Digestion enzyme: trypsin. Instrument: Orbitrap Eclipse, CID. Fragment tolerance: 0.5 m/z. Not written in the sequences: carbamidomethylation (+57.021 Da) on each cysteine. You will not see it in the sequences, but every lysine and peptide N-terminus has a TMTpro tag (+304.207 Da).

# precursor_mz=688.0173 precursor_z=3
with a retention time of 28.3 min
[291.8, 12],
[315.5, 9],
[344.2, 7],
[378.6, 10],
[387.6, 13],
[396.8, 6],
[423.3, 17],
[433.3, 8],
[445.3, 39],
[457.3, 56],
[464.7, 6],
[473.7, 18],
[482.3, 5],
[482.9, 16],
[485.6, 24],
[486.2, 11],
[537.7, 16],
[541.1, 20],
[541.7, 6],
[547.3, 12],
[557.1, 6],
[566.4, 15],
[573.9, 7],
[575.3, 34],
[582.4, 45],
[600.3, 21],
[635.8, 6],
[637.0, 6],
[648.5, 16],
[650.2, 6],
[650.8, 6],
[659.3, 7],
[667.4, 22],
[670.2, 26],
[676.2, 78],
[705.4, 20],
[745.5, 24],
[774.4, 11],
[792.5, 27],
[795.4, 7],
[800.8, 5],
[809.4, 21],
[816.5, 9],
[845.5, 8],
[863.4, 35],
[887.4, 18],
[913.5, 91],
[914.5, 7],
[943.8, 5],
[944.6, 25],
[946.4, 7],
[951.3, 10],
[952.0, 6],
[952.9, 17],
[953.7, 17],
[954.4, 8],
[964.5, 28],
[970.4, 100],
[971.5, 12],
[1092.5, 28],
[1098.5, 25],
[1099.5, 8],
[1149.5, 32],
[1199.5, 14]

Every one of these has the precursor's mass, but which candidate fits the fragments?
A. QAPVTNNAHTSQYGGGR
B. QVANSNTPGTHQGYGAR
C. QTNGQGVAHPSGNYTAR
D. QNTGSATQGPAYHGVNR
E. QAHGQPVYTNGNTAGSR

Final answer: D, QNTGSATQGPAYHGVNR. The counts of b and y ions that match are 6 for A, 5 for B, 5 for C, 25 for D and 2 for E.

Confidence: 99%
Assigned peaks: 291.8 [y5++] | 396.8 [b5++] | 433.3 [b1] | 445.3 [y4] | 457.3 [y8++] | 482.9 [b7++] | 486.2 [y9++] | 547.3 [b2 or b8++] | 566.4 [b9-H2O++] | 575.3 [b9++] | 582.4 [y5] | 600.3 [y11++] | 635.8 [y12++] | 648.5 [b3] | 659.3 [b11++] | 705.4 [b4] | 745.5 [y6] | 774.4 [b5-H2O] | 792.5 [b5] | 809.4 [b13++] | 816.5 [y7] | 845.5 [b6-H2O] | 863.4 [b6] | 887.4 [b15++] | 913.5 [y8] | 914.5 [y8 iso1] | 944.6 [b16++] | 946.4 [b7-H2O] | 964.5 [b7] | 970.4 [y9] | 971.5 [y9 iso1] | 1092.5 [b8] | 1098.5 [y10] | 1099.5 [y10 iso1] | 1149.5 [b9] | 1199.5 [y11]